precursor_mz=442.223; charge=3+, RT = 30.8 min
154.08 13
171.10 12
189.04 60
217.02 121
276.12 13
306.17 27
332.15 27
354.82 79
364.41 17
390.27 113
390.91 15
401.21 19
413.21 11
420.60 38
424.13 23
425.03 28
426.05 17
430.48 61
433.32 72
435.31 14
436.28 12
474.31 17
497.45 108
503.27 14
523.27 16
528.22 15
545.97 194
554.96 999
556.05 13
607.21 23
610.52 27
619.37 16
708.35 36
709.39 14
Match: SEDTLAPHAVER 99%
Calculated monoisotopic mass: 1323.6419 Da
Explained intensity: 82%
Bonds covered: 6 of 11
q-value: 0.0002
Taxon: Acidithiobacillus caldus
Annotated peaks: 306.17: y5 2+, 708.35: y6, 354.82: y6 2+, 390.27: y7 2+, 497.45: y9 2+, 554.96: y10 2+, 217.02: b2, 332.15: b3, 433.32: b4, 610.52: y11-H2O 2+, 189.04: a2, 545.97: y10-H2O 2+ or b5, 709.39: y6 13C

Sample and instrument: Organism of origin: Acidithiobacillus caldus. Conditions of this sample: strain: DSM 8584; genome: GCF_000175575.2; setting: axenic continuous culture, 38 °C; medium: Mackintosh basal salt medium with 5 mM potassium tetrathionate, pH 2.0. Peptides were generated by digestion with trypsin. Measured on LTQ Orbitrap Elite (CID). Fragment masses are of low resolution, good to about 0.5 m/z.